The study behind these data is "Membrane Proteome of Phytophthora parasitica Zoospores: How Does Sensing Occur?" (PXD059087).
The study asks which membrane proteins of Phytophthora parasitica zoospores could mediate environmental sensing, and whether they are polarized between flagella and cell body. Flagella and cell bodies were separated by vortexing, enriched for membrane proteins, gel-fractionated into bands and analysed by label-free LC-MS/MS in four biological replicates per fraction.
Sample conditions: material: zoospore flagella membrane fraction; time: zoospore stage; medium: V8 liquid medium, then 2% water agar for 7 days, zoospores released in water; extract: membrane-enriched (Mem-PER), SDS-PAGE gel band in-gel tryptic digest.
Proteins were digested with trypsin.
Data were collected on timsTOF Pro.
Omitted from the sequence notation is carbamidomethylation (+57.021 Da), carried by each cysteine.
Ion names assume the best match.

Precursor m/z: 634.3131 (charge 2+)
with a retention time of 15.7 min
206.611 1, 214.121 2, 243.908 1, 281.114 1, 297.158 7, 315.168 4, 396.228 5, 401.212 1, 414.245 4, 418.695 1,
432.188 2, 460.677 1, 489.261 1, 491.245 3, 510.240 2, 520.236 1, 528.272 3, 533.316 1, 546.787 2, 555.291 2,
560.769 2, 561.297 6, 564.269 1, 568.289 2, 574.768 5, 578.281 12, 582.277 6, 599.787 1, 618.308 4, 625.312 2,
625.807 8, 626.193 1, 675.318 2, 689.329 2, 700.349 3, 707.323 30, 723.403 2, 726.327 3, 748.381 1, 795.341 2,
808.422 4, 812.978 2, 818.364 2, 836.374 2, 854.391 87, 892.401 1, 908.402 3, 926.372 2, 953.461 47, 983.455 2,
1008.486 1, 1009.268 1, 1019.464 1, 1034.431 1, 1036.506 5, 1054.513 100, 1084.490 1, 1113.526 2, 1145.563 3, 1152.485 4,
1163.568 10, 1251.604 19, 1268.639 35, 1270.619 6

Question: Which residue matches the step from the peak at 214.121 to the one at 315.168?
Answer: Gap 101.047: threonine (T), residue mass 101.048.

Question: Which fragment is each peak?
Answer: [(491.245, "y4"), (578.281, "y5"), (707.323, "y6"), (854.391, "y7"), (953.461, "y8"), (1054.513, "y9"), (214.121, "b2"), (315.168, "b3"), (836.374, "y7-H2O"), (418.695, "y7-H2O^2+"), (1036.506, "y9-H2O"), (568.289, "y10-H2O^2+"), (297.158, "b3-H2O"), (396.228, "b4-H2O"), (625.312, "parent-H2O^2+"), (625.807, "parent-NH3^2+")]

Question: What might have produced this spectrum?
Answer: NVTVFESETNK
Posterior probability: 99%

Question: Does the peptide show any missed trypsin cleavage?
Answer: Missed sites: 0.

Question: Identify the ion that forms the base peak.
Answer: m/z 1054.513: y9, the last 9 residues (TVFESETNK), charge 1+.

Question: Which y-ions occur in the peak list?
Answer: y4, y5, y6, y7, y8 and y9.